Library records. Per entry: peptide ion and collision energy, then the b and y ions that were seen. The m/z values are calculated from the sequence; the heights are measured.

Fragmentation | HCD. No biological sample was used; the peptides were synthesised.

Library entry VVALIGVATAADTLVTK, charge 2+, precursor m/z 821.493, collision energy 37
'147.113' '4' y1
'199.144' '51' b2
'248.160' '13' y2
'270.181' '100' b3
'347.229' '10' y3
'383.265' '21' b4
'460.313' '7' y4
'496.349' '1' b5
'553.371' '4' b6
'561.361' '13' y5
'676.388' '6' y6
'747.425' '7' y7
'818.462' '6' y8
'919.509' '9' y9
'990.547' '14' y10
'1089.615' '3' y11
'1146.636' '18' y12
'1259.721' '6' y13

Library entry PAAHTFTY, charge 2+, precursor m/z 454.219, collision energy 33
'169.097' '14' b2
'182.081' '100' y1
'189.100' '6' b4^2+
'239.624' '35' b5^2+
'240.134' '12' b3
'283.129' '67' y2
'313.158' '16' b6^2+
'363.682' '11' b7^2+
'377.193' '46' b4
'478.241' '44' b5
'625.309' '17' b6
'668.304' '3' y5
'726.357' '7' b7
'739.341' '2' y6
'810.378' '6' y7

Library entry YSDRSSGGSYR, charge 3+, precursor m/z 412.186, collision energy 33
'175.119' '11' y1
'251.103' '1' b2
'338.182' '3' y2
'425.214' '3' y3
'435.215' '19' y8^2+
'482.236' '5' y4
'492.728' '16' y9^2+
'522.231' '1' b4
'536.244' '100' y10^2+
'539.257' '10' y5
'626.289' '6' y6
'713.321' '9' y7
'897.370' '2' b9

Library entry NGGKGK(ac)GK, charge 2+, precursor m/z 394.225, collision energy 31
'147.113' '8' y1
'172.072' '16' b2
'204.134' '23' y2
'229.093' '5' b3
'280.182' '7' y5^2+
'308.692' '15' y6^2+
'337.203' '100' y7^2+
'374.240' '8' y3
'414.210' '2' b5
'431.261' '98' y4
'559.356' '13' y5
'584.315' '2' b6
'616.378' '22' y6
'641.337' '3' b7
'673.399' '35' y7

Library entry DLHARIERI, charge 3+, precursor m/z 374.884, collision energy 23
'229.118' '3' b2
'343.719' '3' y5^2+
'366.177' '4' b3
'379.238' '35' y6^2+
'447.767' '100' y7^2+
'504.309' '3' y8^2+
'530.330' '2' y4

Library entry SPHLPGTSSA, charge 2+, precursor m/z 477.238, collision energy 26
'177.087' '100' y2
'264.119' '15' y3
'322.151' '10' b3
'432.714' '29' b9^2+
'435.235' '45' b4
'519.241' '21' y6
'589.309' '9' b6
'690.357' '29' b7
'777.389' '45' b8
'864.421' '7' b9

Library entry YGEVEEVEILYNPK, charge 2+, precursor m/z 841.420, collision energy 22
'147.113' '2' y1
'221.092' '19' b2
'244.166' '39' y2
'350.135' '67' b3
'358.208' '55' y3
'449.203' '41' b4
'521.272' '47' y4
'578.246' '26' b5
'617.322' '2' y10^2+
'634.356' '48' y5
'666.856' '3' y11^2+
'707.288' '29' b6
'731.377' '5' y12^2+
'747.440' '33' y6
'759.888' '2' y13^2+
'806.357' '30' b7
'876.483' '80' y7
'935.399' '22' b8
'975.551' '53' y8
'1048.483' '26' b9
'1104.594' '62' y9
'1161.567' '25' b10
'1233.636' '100' y10
'1324.631' '19' b11
'1332.705' '32' y11
'1438.674' '11' b12
'1461.747' '4' y12
'1518.769' '5' y13

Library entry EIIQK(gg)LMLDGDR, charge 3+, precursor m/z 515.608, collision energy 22
'243.134' '16' b2
'288.143' '19' y5^2+
'347.167' '18' y3
'353.663' '13' y6^2+
'356.218' '8' b3
'410.205' '6' y7^2+
'462.194' '57' y4
'484.277' '23' b4
'485.773' '4' b7^2+
'531.274' '18' y8^2+
'575.278' '85' y5
'595.303' '23' y9^2+
'651.845' '100' y10^2+
'706.319' '53' y6
'819.403' '4' y7
'839.499' '8' b6

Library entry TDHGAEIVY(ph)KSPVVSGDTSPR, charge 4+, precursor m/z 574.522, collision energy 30
'175.119' '3' y1
'217.082' '2' b2
'230.629' '2' y4^2+
'272.172' '9' y2
'306.125' '2' b6^2+
'354.141' '7' b3
'359.204' '15' y3
'360.170' '9' y7^2+
'362.667' '3' b7^2+
'409.704' '3' y8^2+
'411.162' '2' b4
'412.201' '2' b8^2+
'460.251' '39' y4
'482.199' '7' b5
'507.764' '1' y10^2+
'526.252' '2' b14^3+
'555.262' '3' b15^3+
'575.278' '40' y5
'597.763' '2' b10^2+
'611.242' '32' b6
'632.300' '59' y6
'641.279' '11' b11^2+
'646.294' '2' b18^3+
'689.806' '12' b12^2+
'719.332' '100' y7
'724.326' '36' b7
'736.843' '12' y13^2+
'739.340' '41' b13^2+
'786.377' '4' y14^2+
'788.874' '9' b14^2+
'818.400' '18' y8
'823.394' '18' b8
'918.414' '2' b17^2+
'1014.521' '2' y10
'1066.424' '9' b9
'1101.553' '2' y11
'1194.519' '3' b10

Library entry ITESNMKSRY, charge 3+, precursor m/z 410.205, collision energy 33
'182.081' '26' y1
'215.139' '6' b2
'338.182' '6' y2
'342.679' '8' y5^2+
'399.700' '16' y6^2+
'402.700' '8' b7^2+
'425.214' '47' y3
'443.216' '52' y7^2+
'507.737' '31' y8^2+
'553.309' '54' y4
'558.261' '86' y9^2+
'684.350' '39' y5
'798.393' '28' y6
'885.425' '100' y7
'1014.467' '6' y8

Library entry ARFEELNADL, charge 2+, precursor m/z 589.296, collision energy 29
'132.102' '45' y1
'247.129' '65' y2
'317.153' '4' b5^2+
'318.166' '6' y3
'373.695' '9' b6^2+
'375.214' '3' b3
'430.717' '19' b7^2+
'432.209' '5' y4
'466.235' '26' b8^2+
'504.257' '21' b4
'523.749' '4' b9^2+
'545.293' '1' y5
'633.299' '82' b5
'746.383' '83' b6
'860.426' '94' b7
'931.463' '78' b8
'1046.490' '100' b9

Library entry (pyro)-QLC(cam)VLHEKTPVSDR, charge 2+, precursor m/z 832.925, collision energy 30
'175.119' '60' y1
'290.146' '3' y2
'377.178' '14' y3
'385.154' '100' b3
'476.246' '2' y4
'484.222' '62' b4
'534.775' '73' y9^2+
'573.299' '67' y5
'591.317' '36' y10^2+
'597.307' '13' b5
'640.852' '12' y11^2+
'674.347' '48' y6
'720.867' '13' y12^2+
'734.365' '40' b6
'745.869' '2' b13^2+
'802.442' '71' y7
'863.408' '40' b7
'931.484' '85' y8
'991.503' '21' b8
'1068.543' '91' y9
'1092.551' '14' b9
'1181.627' '30' y10
'1280.696' '5' y11
'1288.672' '4' b11
'1490.731' '15' b13

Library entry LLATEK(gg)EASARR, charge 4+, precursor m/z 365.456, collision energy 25
'175.119' '4' y1
'227.175' '19' b2
'245.148' '2' y4^2+
'280.667' '16' y5^2+
'298.213' '2' b3
'311.174' '1' y7^3+
'345.188' '23' y6^2+
'354.188' '2' y8^3+
'387.871' '23' y9^3+
'399.260' '1' b4
'411.550' '35' y10^3+
'449.244' '11' y11^3+
'466.257' '30' y7^2+
'489.289' '1' y4
'529.280' '2' b9^2+
'530.778' '71' y8^2+
'581.302' '100' y9^2+
'616.821' '47' y10^2+

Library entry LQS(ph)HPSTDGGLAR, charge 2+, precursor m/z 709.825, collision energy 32
'175.119' '6' y1
'242.150' '4' b2
'246.156' '1' y2
'409.148' '2' b3
'437.225' '5' y9^2+
'473.283' '22' y5
'505.754' '9' y10^2+
'546.207' '2' b4
'588.310' '3' y6
'589.253' '1' y11^2+
'689.358' '4' y7
'776.390' '10' y8
'873.442' '100' y9
'946.367' '2' b8
'1010.501' '6' y10